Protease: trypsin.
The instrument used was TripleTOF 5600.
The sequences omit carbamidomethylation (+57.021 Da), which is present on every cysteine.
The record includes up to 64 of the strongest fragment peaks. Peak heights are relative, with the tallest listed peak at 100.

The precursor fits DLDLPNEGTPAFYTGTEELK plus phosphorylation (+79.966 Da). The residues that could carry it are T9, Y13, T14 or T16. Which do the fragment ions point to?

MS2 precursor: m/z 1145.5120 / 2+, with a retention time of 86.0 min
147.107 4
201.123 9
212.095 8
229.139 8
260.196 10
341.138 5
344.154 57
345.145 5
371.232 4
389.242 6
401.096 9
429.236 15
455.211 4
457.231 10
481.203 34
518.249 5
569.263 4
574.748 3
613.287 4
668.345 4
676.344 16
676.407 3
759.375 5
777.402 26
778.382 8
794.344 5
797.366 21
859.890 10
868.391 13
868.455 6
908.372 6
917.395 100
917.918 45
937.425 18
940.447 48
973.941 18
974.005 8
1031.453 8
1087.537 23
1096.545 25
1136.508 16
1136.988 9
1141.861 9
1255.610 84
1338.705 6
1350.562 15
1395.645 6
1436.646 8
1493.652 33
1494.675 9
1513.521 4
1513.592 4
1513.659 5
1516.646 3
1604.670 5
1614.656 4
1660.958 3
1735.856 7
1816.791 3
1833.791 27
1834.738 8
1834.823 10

With the modification on T9 there is a fit to y8 at 940.447, y9 at 1087.537 and y11 at 1255.610; with it on Y13 there is not. When tested against y7 at 777.402, y8 at 940.447 and y11 at 1255.610, the placement at T9 holds and the placement at T14 does not. Placement on T9 fits y7 at 777.402, y8 at 940.447 and y11 at 1255.610; placement on T16 does not. The site turns out to be T9: DLDLPNEGT[Phospho]PAFYTGTEELK.

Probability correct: 99%
Peak labels:
m/z 201.123: a2
m/z 260.196: y2
m/z 371.232: y3-18
m/z 389.242: y3
m/z 429.236: a4
m/z 457.231: b4
m/z 676.344: y6
m/z 759.375: y7-18
m/z 777.402: y7
m/z 797.366: b7
m/z 917.395: y16(2+)
m/z 937.425: b9-98
m/z 940.447: y8
m/z 973.941: y17(2+)
m/z 1031.453: y18(2+)
m/z 1087.537: y9
m/z 1136.508: p-18(2+)
m/z 1136.988: p-17(2+)
m/z 1255.610: y11
m/z 1350.562: b12
m/z 1436.646: y12
m/z 1493.652: y13
m/z 1604.670: y14-18
m/z 1614.656: b14
m/z 1816.791: y16-17
m/z 1833.791: y16